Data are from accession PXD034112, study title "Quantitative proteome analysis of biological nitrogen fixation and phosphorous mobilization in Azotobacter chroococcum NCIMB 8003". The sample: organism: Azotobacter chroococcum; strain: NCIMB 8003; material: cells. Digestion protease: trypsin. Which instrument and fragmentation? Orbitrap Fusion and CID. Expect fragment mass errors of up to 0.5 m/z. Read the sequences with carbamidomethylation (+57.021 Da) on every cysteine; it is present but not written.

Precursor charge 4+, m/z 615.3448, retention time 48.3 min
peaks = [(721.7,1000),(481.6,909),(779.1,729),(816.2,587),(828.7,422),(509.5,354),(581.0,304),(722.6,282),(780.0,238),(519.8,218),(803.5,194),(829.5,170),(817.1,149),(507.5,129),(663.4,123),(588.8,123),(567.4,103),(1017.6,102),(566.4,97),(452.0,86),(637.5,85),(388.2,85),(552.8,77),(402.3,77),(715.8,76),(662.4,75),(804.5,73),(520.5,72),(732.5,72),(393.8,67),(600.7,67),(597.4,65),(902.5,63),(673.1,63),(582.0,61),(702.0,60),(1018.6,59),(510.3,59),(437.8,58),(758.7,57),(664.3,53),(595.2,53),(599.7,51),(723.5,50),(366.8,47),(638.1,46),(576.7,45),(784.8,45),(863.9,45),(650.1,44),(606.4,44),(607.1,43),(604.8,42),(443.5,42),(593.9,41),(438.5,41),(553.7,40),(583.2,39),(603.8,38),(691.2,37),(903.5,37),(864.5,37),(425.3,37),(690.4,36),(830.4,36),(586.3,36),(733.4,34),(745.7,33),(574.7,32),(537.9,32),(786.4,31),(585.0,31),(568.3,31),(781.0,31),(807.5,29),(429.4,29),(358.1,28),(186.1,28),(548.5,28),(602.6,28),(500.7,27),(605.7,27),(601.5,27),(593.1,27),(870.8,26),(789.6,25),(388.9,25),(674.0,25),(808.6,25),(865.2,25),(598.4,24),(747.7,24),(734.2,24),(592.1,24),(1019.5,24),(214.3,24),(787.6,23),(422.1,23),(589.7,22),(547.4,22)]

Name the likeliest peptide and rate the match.
1) IKAYANAAVDPAIM(+15.99)GIGPVSATRR (confidence 99%)

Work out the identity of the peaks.
507.5: y10²⁺ | 581.0: y11²⁺ | 637.5: y12²⁺ | 721.7: y14²⁺ | 481.6: y14³⁺ | 779.1: y15²⁺ | 519.8: y15³⁺ | 828.7: y16²⁺ | 547.4: b5 | 732.5: b7 | 803.5: b8 | 902.5: b9 | 452.0: b9²⁺ | 1017.6: b10 | 509.5: b10²⁺ | 733.4: b7 isotope | 804.5: b8 isotope | 903.5: b9 isotope | 1018.6: b10 isotope

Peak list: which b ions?
b5, b7, b8, b9 and b10.